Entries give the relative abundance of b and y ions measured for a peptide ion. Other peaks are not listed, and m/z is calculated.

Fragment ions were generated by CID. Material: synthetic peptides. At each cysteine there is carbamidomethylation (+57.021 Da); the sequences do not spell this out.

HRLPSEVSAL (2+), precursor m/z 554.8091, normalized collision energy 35
picco 203.1390 int. 4 y2
picco 290.1711 int. 3 y3
picco 294.1673 int. 7 b2
picco 296.1717 int. 1 b5++
picco 360.6930 int. 5 b6++
picco 389.2395 int. 3 y4
picco 407.2514 int. 6 b3
picco 410.2272 int. 22 b7++
picco 453.7432 int. 43 b8++
picco 486.2797 int. 1 y9++
picco 489.2618 int. 100 b9++
picco 504.3041 int. 1 b4
picco 518.2820 int. 4 y5
picco 591.3362 int. 2 b5
picco 605.3141 int. 1 y6
picco 702.3668 int. 6 y7
picco 720.3787 int. 9 b6
picco 815.4509 int. 7 y8
picco 819.4471 int. 15 b7
picco 906.4792 int. 5 b8
picco 971.5520 int. 2 y9
picco 977.5163 int. 4 b9

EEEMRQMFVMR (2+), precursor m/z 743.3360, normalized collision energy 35
picco 259.0925 int. 1 b2
picco 306.1594 int. 6 y2
picco 338.1420 int. 1 b5++
picco 342.1720 int. 1 y5++
picco 388.1351 int. 3 b3
picco 402.1713 int. 1 b6++
picco 405.2278 int. 6 y3
picco 406.2013 int. 1 y6++
picco 467.6915 int. 2 b7++
picco 484.2519 int. 9 y7++
picco 519.1755 int. 1 b4
picco 541.2257 int. 3 b8++
picco 549.7721 int. 100 y8++
picco 552.2963 int. 13 y4
picco 590.7599 int. 1 b9++
picco 614.2934 int. 57 y9++
picco 656.2802 int. 2 b10++
picco 675.2767 int. 8 b5
picco 678.8147 int. 68 y10++
picco 683.3367 int. 13 y5
picco 803.3352 int. 2 b6
picco 811.3953 int. 23 y6
picco 934.3757 int. 6 b7
picco 967.4965 int. 1 y7
picco 1081.4441 int. 12 b8
picco 1098.5369 int. 1 y8
picco 1180.5126 int. 11 b9
picco 1227.5795 int. 1 y9
picco 1311.5530 int. 18 b10

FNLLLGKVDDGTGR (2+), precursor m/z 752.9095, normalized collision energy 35
picco 232.1404 int. 1 y2
picco 262.1186 int. 19 b2
picco 333.1881 int. 2 y3
picco 360.1696 int. 2 y7++
picco 375.2027 int. 29 b3
picco 390.2096 int. 55 y4
picco 424.2170 int. 3 y8++
picco 443.2815 int. 11 b8++
picco 452.7278 int. 4 y9++
picco 488.2867 int. 13 b4
picco 505.2365 int. 29 y5
picco 509.2698 int. 7 y10++
picco 558.3084 int. 3 b10++
picco 565.8118 int. 10 y11++
picco 601.3708 int. 13 b5
picco 620.2634 int. 27 y6
picco 622.3539 int. 27 y12++
picco 637.3430 int. 3 b12++
picco 658.3923 int. 7 b6
picco 679.3754 int. 12 y13++
picco 719.3318 int. 40 y7
picco 786.4872 int. 2 b7
picco 847.4268 int. 23 y8
picco 885.5557 int. 17 b8
picco 904.4483 int. 100 y9
picco 1000.5826 int. 29 b9
picco 1017.5323 int. 61 y10
picco 1115.6095 int. 36 b10
picco 1130.6165 int. 25 y11
picco 1172.6310 int. 1 b11
picco 1243.7004 int. 4 y12
picco 1273.6787 int. 2 b12
picco 1330.7002 int. 3 b13
picco 1357.7434 int. 4 y13

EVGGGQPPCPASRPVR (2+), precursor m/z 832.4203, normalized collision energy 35
picco 274.1874 int. 1 y2
picco 286.1397 int. 1 b3
picco 343.1612 int. 1 b4
picco 371.2401 int. 9 y3
picco 400.1827 int. 1 b5
picco 471.7505 int. 1 y8++
picco 520.2769 int. 2 y9++
picco 527.3412 int. 1 y4
picco 528.2413 int. 2 b6
picco 568.8033 int. 27 y10++
picco 614.3733 int. 2 y5
picco 625.2940 int. 2 b7
picco 632.8326 int. 3 y11++
picco 647.3038 int. 1 b13++
picco 661.3433 int. 6 y12++
picco 685.4104 int. 3 y6
picco 689.8541 int. 2 y13++
picco 718.3648 int. 12 y14++
picco 722.3468 int. 7 b8
picco 745.3644 int. 1 b15++
picco 767.8990 int. 100 y15++
picco 782.4631 int. 5 y7
picco 882.3774 int. 3 b9
picco 942.4938 int. 3 y8
picco 979.4302 int. 3 b10
picco 1039.5465 int. 3 y9
picco 1050.4673 int. 2 b11
picco 1136.5994 int. 7 y10
picco 1137.4994 int. 3 b12
picco 1264.6580 int. 1 y11
picco 1293.6005 int. 9 b13
picco 1321.6793 int. 1 y12
picco 1390.6532 int. 1 b14
picco 1435.7223 int. 1 y14
picco 1489.7217 int. 10 b15

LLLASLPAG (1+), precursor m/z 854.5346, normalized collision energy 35
picco 244.1292 int. 2 y3
picco 340.2595 int. 3 b3
picco 357.2133 int. 4 y4
picco 411.2966 int. 3 b4
picco 444.2453 int. 1 y5
picco 498.3286 int. 21 b5
picco 515.2824 int. 2 y6
picco 611.4127 int. 100 b6
picco 628.3665 int. 4 y7
picco 708.4655 int. 4 b7
picco 741.4505 int. 4 y8
picco 779.5026 int. 23 b8

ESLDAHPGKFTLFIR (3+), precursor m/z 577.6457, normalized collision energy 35
picco 175.1190 int. 2 y1
picco 217.0819 int. 2 b2
picco 218.1394 int. 1 y3++
picco 274.6814 int. 1 y4++
picco 288.2030 int. 4 y2
picco 325.2052 int. 2 y5++
picco 327.1481 int. 1 b6++
picco 330.1660 int. 1 b3
picco 375.6745 int. 1 b7++
picco 398.7394 int. 17 y6++
picco 435.2714 int. 39 y3
picco 445.1929 int. 2 b4
picco 462.7869 int. 5 y7++
picco 468.2327 int. 15 b9++
picco 491.2976 int. 11 y8++
picco 516.2300 int. 1 b5
picco 539.8240 int. 100 y9++
picco 548.3555 int. 44 y4
picco 592.2908 int. 4 b11++
picco 608.3535 int. 50 y10++
picco 643.8720 int. 35 y11++
picco 648.8328 int. 3 b12++
picco 649.4032 int. 35 y5
picco 653.2889 int. 7 b6
picco 701.3855 int. 57 y12++
picco 722.3670 int. 1 b13++
picco 757.9276 int. 33 y13++
picco 778.9090 int. 2 b14++
picco 796.4716 int. 21 y6
picco 801.4435 int. 6 y14++
picco 807.3632 int. 2 b8
picco 924.5665 int. 1 y7
picco 935.4581 int. 1 b9
picco 981.5880 int. 2 y8
picco 1078.6407 int. 3 y9
picco 1082.5265 int. 1 b10
picco 1183.5742 int. 1 b11
picco 1286.7368 int. 1 y11
picco 1296.6583 int. 1 b12

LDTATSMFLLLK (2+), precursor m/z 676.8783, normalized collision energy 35
picco 229.1183 int. 8 b2
picco 260.1969 int. 11 y2
picco 330.1660 int. 13 b3
picco 373.2809 int. 22 y3
picco 401.2031 int. 12 b4
picco 476.7804 int. 1 y8++
picco 486.3650 int. 21 y4
picco 502.2508 int. 14 b5
picco 512.2990 int. 1 y9++
picco 562.8228 int. 18 y10++
picco 589.2828 int. 7 b6
picco 620.3363 int. 2 y11++
picco 633.4334 int. 29 y5
picco 720.3232 int. 9 b7
picco 764.4739 int. 27 y6
picco 851.5059 int. 64 y7
picco 867.3917 int. 14 b8
picco 952.5536 int. 100 y8
picco 980.4758 int. 21 b9
picco 1023.5907 int. 28 y9
picco 1093.5598 int. 23 b10
picco 1124.6384 int. 47 y10
picco 1206.6439 int. 19 b11
picco 1239.6653 int. 4 y11